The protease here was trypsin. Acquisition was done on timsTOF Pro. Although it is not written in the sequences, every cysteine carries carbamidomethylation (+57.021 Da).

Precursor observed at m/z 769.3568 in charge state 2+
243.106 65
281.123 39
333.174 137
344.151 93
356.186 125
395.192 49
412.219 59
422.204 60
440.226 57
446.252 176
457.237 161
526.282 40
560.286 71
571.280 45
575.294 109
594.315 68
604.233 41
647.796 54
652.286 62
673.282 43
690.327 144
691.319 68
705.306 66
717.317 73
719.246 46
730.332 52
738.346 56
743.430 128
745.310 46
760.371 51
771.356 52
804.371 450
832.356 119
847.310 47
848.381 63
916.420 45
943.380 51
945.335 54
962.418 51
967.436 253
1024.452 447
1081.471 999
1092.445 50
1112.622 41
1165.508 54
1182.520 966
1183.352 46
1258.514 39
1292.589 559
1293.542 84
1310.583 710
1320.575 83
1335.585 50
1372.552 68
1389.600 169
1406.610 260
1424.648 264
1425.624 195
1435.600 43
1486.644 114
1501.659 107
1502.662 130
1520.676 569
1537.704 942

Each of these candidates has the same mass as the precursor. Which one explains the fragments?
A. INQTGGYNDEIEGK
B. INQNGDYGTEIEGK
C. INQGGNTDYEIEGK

A, which is INQTGGYNDEIEGK. The number of matched b and y ions is 16 for A, 8 for B and 8 for C.

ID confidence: confident, 99%
Identified fragments:
1081.471	y10
1182.520	y11
1537.704	prec
1310.583	y12
1292.589	y12-H2O
804.371	y7
1024.452	y9
1424.648	y13
1406.610	y13-H2O
967.436	y8
446.252	y4
457.237	b4
690.327	y6
333.174	y3
356.186	b3
575.294	y5
1293.542	y12-NH3
717.317	b7-NH3
243.106	internal NQ
848.381	b8
1165.508	y11-NH3
1092.445	b10
571.280	b6